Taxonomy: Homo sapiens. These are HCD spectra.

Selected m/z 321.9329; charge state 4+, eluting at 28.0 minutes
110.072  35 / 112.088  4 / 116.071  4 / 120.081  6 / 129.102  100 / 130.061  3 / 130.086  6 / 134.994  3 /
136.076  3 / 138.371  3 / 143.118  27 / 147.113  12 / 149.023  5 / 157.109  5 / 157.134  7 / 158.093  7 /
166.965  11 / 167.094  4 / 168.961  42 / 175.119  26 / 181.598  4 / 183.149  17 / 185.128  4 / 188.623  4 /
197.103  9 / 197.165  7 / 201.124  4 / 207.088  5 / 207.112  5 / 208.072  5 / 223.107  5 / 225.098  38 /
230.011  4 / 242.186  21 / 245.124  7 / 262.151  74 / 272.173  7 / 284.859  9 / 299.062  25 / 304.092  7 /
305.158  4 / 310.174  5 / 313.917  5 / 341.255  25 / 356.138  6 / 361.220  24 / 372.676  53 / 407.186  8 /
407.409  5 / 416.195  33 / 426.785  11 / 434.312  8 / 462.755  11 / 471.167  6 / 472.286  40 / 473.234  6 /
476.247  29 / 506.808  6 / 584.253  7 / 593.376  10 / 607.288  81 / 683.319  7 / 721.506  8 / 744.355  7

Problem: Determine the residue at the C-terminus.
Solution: Arginine, i.e. R.

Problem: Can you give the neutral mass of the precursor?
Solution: Neutral mass = 4 × (m/z − 1.00728) = 1283.702 Da.

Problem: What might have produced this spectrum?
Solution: KLVLSHMDVSR (0.99)

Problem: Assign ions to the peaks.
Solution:
y(1) 175.119
y(2) 262.151
y(3) 361.220
y(4) 476.247
y(5) 607.288
y(6) 744.355
y(6)²⁺ 372.676
y(7)²⁺ 416.195
b(2) 242.186
b(3) 341.255
b(8)²⁺ 462.755
y(1)-H2O 157.109
y(1)-NH3 158.093
y(2)-NH3 245.124
y(7)-H2O²⁺ 407.186
internal-SH-CO 197.103
internal-LS 201.124
internal-SH-H2O 207.088
internal-SH 225.098
internal-SHM 356.138
internal-SHMD 471.167
imm H 110.072
imm R-NH3 112.088

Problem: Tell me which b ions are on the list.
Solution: b2, b3 and b8.

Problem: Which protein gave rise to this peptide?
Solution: PRAME family member 11 (PRAMEF11, O60813), residues 238 to 248 (shared; other genes: 7).

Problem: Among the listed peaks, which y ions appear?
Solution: y1, y2, y3, y4, y5, y6 and y7.

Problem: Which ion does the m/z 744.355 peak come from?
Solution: The ion at m/z 744.355 is y(6), corresponding to the last 6 residues (HMDVSR), charge 1+.